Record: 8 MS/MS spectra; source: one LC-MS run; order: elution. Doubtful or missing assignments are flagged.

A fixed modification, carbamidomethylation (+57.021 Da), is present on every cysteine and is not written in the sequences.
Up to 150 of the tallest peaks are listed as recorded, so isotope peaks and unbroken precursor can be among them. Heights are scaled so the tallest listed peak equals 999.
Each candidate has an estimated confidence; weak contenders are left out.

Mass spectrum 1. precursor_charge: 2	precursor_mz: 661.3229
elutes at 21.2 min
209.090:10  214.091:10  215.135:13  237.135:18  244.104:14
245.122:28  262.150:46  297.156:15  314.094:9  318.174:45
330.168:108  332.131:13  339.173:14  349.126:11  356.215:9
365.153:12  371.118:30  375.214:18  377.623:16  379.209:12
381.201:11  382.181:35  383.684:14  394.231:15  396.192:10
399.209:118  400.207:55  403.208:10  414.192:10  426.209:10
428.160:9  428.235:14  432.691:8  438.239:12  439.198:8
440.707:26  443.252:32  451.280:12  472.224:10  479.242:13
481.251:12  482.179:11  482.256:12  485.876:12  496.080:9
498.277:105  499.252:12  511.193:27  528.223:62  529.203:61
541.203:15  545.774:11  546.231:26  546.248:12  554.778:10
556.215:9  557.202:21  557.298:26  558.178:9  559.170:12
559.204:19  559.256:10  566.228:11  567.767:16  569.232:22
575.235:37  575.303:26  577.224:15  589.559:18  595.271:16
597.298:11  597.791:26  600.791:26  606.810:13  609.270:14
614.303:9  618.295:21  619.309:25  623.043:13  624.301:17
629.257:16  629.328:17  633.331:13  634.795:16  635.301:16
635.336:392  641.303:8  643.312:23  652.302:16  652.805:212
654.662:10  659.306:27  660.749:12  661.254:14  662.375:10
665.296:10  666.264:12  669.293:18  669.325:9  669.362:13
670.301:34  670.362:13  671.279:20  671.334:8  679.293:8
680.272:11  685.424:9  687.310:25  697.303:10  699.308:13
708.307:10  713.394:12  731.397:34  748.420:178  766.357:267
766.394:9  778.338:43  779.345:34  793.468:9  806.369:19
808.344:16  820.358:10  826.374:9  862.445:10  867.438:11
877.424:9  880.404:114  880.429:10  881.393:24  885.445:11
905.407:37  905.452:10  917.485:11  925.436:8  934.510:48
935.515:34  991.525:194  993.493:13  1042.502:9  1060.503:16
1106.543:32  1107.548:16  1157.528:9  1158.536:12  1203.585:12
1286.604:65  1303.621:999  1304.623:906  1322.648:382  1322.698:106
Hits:
- QSDGWIHVHSR (0.99)
Formula: C57H84N20O17 | Calculated monoisotopic mass: 1320.6323 Da | Measured neutral mass: 1320.631 Da
Peak annotations: 245.122 -> y2-17 | 262.150 -> y2 | 314.094 -> b3-17 | 318.174 -> y5^2 | 371.118 -> b4-17 | 381.201 -> y3-18 | 382.181 -> y3-17 | 399.209 -> y3 | 481.251 -> y4-17 | 498.277 -> y4 | 556.215 -> b5-18 | 557.202 -> b5-17 | 597.298 -> y10^2 | 635.336 -> y5 | 652.805 -> precursor-17^2 | 669.293 -> b6-18 | 687.310 -> b6 | 731.397 -> y6-17 | 748.420 -> y6 | 806.369 -> b7-18 | 917.485 -> y7-17 | 934.510 -> y7 | 935.515 -> y7+i | 991.525 -> y8 | 1042.502 -> b9-18 | 1060.503 -> b9 | 1106.543 -> y9 | 1107.548 -> y9+i

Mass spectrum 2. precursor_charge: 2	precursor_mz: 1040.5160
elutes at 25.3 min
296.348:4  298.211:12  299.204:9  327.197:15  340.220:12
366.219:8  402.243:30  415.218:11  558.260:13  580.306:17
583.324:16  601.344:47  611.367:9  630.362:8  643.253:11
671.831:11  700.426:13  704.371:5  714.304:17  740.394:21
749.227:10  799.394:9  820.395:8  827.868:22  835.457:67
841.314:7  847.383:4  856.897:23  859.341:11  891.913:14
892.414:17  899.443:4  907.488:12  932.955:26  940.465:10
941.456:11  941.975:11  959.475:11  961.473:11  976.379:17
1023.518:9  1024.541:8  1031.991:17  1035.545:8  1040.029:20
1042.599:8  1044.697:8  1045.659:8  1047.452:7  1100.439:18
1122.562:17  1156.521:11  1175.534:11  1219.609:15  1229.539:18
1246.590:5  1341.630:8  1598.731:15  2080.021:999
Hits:
- VVVAGGQESMSQ(deam)APHAQNLR (0.85)
- another sequence or form (0.15)
Formula: C86H142N28O30S | Calculated monoisotopic mass: 2079.0167 Da | Measured neutral mass: 2079.017 Da
Peak annotations: 298.211 -> b3 | 402.243 -> y3 | 601.344 -> y5 | 740.394 -> b8 | 827.868 -> y15^2 | 835.457 -> y7 | 847.383 -> y16-18^2 | 891.913 -> y17^2 | 892.414 -> y17^2+i | 940.465 -> b10-18 | 941.456 -> y18^2 | 1031.991 -> precursor-17^2 | 1035.545 -> y9 | 1122.562 -> y10 | 1156.521 -> b12-18 | 2080.021 -> precursor

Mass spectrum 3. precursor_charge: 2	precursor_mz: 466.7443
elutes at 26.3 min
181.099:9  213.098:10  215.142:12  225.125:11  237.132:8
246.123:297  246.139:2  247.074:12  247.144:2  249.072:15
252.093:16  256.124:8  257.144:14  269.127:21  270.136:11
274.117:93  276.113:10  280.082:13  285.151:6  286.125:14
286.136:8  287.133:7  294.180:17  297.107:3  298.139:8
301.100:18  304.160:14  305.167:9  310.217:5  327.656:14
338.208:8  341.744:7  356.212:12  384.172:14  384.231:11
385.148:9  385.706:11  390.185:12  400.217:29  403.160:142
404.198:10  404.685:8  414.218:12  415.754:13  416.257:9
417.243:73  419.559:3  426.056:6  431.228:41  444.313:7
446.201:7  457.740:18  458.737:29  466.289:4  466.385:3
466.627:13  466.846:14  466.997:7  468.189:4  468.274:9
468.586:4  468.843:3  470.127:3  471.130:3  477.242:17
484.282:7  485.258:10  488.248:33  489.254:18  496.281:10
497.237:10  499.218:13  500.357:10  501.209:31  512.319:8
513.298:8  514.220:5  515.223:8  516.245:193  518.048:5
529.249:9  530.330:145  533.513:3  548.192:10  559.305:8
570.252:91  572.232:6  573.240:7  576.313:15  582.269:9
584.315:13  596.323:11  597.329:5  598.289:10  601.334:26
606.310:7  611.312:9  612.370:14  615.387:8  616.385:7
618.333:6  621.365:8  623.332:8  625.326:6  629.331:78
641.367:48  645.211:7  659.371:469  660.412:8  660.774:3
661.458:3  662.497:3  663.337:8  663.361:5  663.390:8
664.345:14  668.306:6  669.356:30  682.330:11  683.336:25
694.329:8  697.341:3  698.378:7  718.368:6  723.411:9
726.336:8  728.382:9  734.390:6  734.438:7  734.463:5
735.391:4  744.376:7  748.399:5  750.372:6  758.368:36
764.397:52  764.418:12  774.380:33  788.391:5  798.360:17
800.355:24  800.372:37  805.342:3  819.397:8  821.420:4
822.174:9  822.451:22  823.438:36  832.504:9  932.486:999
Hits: no confident match
Measured neutral mass: 931.474 Da

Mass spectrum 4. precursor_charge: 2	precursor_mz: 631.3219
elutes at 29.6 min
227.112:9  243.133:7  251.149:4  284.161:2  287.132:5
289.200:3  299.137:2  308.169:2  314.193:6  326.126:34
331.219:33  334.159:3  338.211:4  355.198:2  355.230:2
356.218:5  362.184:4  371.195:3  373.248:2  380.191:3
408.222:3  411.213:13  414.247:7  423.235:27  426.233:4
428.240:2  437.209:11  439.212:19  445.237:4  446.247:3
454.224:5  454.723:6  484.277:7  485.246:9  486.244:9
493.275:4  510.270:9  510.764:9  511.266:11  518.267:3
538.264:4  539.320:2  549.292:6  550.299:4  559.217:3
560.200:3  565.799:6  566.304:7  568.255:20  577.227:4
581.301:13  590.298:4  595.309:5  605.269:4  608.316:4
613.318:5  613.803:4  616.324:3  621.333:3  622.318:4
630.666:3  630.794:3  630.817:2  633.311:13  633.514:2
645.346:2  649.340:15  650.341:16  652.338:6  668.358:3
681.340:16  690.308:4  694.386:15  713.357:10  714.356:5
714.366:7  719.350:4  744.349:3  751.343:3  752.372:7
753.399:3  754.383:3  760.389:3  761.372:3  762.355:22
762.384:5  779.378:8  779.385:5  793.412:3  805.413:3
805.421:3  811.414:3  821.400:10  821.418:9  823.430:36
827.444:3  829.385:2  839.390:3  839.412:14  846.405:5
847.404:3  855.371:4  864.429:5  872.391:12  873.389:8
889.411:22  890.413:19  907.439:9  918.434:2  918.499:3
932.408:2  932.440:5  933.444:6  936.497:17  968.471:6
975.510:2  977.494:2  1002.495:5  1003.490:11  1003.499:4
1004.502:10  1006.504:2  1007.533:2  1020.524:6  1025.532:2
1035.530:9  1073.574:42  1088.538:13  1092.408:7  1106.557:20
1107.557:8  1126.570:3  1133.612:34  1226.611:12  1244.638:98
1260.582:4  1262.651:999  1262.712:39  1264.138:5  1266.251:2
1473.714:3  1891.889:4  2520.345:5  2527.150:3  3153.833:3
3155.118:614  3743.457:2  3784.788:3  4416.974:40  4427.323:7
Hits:
- MGHIELASPVAH (0.90)
Formula: C55H88N16O16S | Calculated monoisotopic mass: 1260.6285 Da | Measured neutral mass: 1260.629 Da | Specificity: one end was not made by the enzyme
Peak annotations: 227.112 -> y2 | 308.169 -> y3-18 | 326.126 -> b3 | 423.235 -> y4 | 439.212 -> b4 | 510.270 -> y5 | 518.267 -> b10^2 | 565.799 -> y11^2 | 566.304 -> y11^2+i | 568.255 -> b5 | 581.301 -> y6 | 622.318 -> precursor-18^2 | 681.340 -> b6 | 694.386 -> y7 | 752.372 -> b7 | 805.421 -> y8-18 | 811.414 -> a8 | 821.400 -> b8-18 | 823.430 -> y8 | 839.412 -> b8 | 918.499 -> y9-18 | 1007.533 -> a10 | 1035.530 -> b10 | 1073.574 -> y10 | 1106.557 -> b11 | 1107.557 -> b11+i

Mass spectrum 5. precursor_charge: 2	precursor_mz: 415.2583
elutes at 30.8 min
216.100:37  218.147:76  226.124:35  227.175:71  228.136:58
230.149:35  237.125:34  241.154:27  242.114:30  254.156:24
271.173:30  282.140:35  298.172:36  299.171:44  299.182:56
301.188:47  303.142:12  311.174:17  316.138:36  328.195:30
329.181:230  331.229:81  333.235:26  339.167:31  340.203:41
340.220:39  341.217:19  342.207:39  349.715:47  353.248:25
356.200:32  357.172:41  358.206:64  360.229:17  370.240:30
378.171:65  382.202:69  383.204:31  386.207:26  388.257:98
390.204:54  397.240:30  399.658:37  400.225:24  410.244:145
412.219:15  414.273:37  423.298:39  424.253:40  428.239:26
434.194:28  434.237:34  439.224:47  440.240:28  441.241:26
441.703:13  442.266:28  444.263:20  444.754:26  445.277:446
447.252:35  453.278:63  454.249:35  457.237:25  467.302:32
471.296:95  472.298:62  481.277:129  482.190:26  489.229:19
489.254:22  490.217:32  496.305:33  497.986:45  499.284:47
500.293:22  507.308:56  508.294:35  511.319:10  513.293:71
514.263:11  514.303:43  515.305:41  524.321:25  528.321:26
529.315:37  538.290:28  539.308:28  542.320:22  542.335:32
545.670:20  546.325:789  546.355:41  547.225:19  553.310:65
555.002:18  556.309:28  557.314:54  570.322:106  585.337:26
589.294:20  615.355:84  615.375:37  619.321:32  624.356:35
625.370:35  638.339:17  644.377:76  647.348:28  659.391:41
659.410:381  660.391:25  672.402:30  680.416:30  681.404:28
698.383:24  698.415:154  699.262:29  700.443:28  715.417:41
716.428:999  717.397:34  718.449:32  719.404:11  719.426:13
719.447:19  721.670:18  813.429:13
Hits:
- LGLTGGLAK (0.99)
Formula: C37H68N10O11 | Calculated monoisotopic mass: 828.5069 Da | Measured neutral mass: 828.502 Da | Specificity: one end was not made by the enzyme
Peak annotations: 216.100 -> int TGG | 218.147 -> y2 | 228.136 -> int GGL | 299.171 -> int GGLA | 329.181 -> int GLTG | 331.229 -> y3 | 349.715 -> y8-18^2 | 388.257 -> y4 | 414.273 -> a5 | 424.253 -> b5-18 | 442.266 -> b5 | 445.277 -> y5 | 471.296 -> a6 | 472.298 -> a6+i | 481.277 -> b6-18 | 499.284 -> b6 | 528.321 -> y6-18 | 546.325 -> y6 | 659.410 -> y7 | 698.415 -> y8-18 | 716.428 -> y8

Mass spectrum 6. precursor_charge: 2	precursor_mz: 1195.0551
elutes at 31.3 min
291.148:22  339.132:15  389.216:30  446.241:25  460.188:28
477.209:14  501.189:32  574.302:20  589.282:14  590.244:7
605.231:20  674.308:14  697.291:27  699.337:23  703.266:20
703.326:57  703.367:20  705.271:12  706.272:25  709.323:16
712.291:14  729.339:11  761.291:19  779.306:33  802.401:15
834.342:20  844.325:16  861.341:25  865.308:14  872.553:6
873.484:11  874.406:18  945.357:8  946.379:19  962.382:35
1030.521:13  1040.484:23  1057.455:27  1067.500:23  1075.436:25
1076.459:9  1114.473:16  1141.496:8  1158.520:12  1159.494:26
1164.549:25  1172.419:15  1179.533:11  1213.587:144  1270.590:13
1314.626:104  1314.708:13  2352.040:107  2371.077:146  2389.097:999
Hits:
- AMEQQN(deam)GTTLTPDQAVEQGVDR (0.90)
- AMEQQ(deam)NGTTLTPDQAVEQGVDR (0.05)
Formula: C96H157N29O40S | Calculated monoisotopic mass: 2388.0863 Da | Measured neutral mass: 2388.096 Da
Peak annotations (best match): 389.216 -> y3 | 446.241 -> y4 | 460.188 -> b4 | 574.302 -> y5 | 703.266 -> b6 | 703.326 -> y6 | 802.401 -> y7 | 844.325 -> b8-17 | 861.341 -> b8 | 945.357 -> b9-17 | 962.382 -> b9 | 1057.455 -> b10-18 | 1158.520 -> b11-18 | 1159.494 -> b11-17 | 1213.587 -> y11 | 1314.626 -> y12 | 2389.097 -> precursor

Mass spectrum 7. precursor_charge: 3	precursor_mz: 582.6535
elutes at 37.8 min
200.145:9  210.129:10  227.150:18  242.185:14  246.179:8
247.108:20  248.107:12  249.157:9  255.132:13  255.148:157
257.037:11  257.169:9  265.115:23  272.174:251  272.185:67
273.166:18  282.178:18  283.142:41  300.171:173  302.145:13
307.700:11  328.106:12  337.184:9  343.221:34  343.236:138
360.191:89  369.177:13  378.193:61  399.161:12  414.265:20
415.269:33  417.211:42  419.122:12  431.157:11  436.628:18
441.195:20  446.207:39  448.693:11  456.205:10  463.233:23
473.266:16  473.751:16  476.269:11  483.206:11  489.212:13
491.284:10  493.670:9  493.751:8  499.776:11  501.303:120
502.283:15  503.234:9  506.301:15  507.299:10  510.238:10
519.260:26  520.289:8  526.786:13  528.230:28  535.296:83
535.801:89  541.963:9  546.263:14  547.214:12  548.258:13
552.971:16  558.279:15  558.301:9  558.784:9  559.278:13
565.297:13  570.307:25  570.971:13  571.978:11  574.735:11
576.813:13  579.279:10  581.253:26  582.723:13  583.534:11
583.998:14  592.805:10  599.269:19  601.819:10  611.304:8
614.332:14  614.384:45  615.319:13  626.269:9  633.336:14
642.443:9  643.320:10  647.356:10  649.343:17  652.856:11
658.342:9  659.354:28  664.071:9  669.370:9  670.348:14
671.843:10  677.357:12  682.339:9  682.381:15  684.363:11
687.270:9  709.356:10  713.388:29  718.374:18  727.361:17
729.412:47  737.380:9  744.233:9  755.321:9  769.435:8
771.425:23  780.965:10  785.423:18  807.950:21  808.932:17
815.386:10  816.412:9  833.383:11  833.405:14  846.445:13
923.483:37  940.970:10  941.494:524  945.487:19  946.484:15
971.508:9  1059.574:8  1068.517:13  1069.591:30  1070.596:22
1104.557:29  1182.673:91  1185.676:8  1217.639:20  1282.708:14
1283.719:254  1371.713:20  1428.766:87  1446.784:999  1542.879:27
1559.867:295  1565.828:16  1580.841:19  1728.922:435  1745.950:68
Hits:
- WLYTIKPDDISAPVK (0.99)
Formula: C83H128N18O23 | Calculated monoisotopic mass: 1744.9400 Da | Measured neutral mass: 1744.939 Da | Specificity: one end was not made by the enzyme
Peak annotations: 242.185 -> int IK | 246.179 -> y2 | 272.174 -> a2 | 300.171 -> b2 | 307.700 -> y6^2 | 343.236 -> y3 | 414.265 -> y4 | 441.195 -> int PDDI | 463.233 -> b3 | 491.284 -> int LYTI | 501.303 -> y5 | 506.301 -> int YTIK | 526.786 -> y10-17^2 | 528.230 -> int PDDIS | 535.296 -> y10^2 | 535.801 -> y10^2+i | 546.263 -> b4-18 | 558.279 -> b9-17^2 | 558.784 -> b9-17^2+i | 599.269 -> int PDDISA | 614.332 -> b10-18^2 | 614.384 -> y6 | 658.342 -> b11-17^2 | 659.354 -> b5-18 | 677.357 -> b5 | 729.412 -> y7 | 771.425 -> y14-18^2 | 923.483 -> y9-18 | 941.494 -> y9 | 1069.591 -> y10 | 1070.596 -> y10+i | 1182.673 -> y11 | 1283.719 -> y12 | 1428.766 -> y13-18 | 1446.784 -> y13 | 1559.867 -> y14 | 1745.950 -> precursor

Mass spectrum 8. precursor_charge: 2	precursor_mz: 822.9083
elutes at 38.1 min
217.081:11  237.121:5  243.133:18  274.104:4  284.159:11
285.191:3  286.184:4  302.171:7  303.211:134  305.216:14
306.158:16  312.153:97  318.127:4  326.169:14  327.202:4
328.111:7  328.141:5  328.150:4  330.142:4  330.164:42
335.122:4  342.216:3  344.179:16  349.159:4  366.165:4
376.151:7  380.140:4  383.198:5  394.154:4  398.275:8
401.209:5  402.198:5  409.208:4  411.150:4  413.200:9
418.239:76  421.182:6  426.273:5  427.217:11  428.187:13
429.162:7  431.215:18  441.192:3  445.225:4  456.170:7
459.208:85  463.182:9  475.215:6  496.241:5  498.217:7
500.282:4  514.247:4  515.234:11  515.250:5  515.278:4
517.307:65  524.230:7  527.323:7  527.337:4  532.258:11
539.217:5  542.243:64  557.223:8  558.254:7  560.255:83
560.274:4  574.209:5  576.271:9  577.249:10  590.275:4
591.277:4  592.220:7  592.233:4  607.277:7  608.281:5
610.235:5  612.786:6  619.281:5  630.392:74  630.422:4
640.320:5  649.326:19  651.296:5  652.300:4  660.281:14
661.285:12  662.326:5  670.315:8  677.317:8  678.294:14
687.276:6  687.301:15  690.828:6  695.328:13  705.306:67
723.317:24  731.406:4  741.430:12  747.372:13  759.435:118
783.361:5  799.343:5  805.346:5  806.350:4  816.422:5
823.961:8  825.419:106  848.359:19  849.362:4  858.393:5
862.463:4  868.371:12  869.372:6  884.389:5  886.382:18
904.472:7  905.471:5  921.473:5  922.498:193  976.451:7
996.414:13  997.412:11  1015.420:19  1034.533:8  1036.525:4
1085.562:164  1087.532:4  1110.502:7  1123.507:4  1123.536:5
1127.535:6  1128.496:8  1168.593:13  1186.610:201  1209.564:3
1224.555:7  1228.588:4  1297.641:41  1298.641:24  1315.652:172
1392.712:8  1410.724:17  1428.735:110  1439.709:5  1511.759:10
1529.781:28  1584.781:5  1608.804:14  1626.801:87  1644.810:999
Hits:
- DTIETYYELVDKR (0.99)
Formula: C73H113N17O26 | Calculated monoisotopic mass: 1643.8043 Da | Measured neutral mass: 1643.802 Da | Specificity: one end was not made by the enzyme
Peak annotations: 217.081 -> b2 | 243.133 -> int IE | 286.184 -> y2-17 | 302.171 -> a3 | 303.211 -> y2 | 312.153 -> b3-18 | 326.169 -> int TIE-18 | 330.164 -> b3 | 344.179 -> int TIE | 401.209 -> y3-17 | 418.239 -> y3 | 431.215 -> a4 | 441.192 -> b4-18 | 445.225 -> int TIET | 459.208 -> b4 | 500.282 -> y4-17 | 517.307 -> y4 | 532.258 -> a5 | 542.243 -> b5-18 | 557.223 -> int ETYY | 560.255 -> b5 | 630.392 -> y5 | 649.326 -> y10-18^2 | 705.306 -> b6-18 | 723.317 -> b6 | 741.430 -> y6-18 | 759.435 -> y6 | 868.371 -> b7-18 | 869.372 -> b7-18+i | 886.382 -> b7 | 922.498 -> y7 | 1015.420 -> b8 | 1085.562 -> y8 | 1110.502 -> b9-18 | 1168.593 -> y9-18 | 1186.610 -> y9 | 1209.564 -> b10-18 | 1297.641 -> y10-18 | 1298.641 -> y10-18+i | 1315.652 -> y10 | 1410.724 -> y11-18 | 1428.735 -> y11 | 1511.759 -> y12-18 | 1529.781 -> y12 | 1644.810 -> precursor

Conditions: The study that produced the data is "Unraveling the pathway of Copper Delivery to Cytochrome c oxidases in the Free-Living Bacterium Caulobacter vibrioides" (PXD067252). The sample under study is from Caulobacter vibrioides NA1000. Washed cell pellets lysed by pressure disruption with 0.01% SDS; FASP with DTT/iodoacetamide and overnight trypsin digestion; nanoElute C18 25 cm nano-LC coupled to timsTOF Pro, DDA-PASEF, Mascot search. Experimental condition: strain: NA1000; material: whole cells. The digesting enzyme was trypsin. The instrument in this experiment was timsTOF Pro.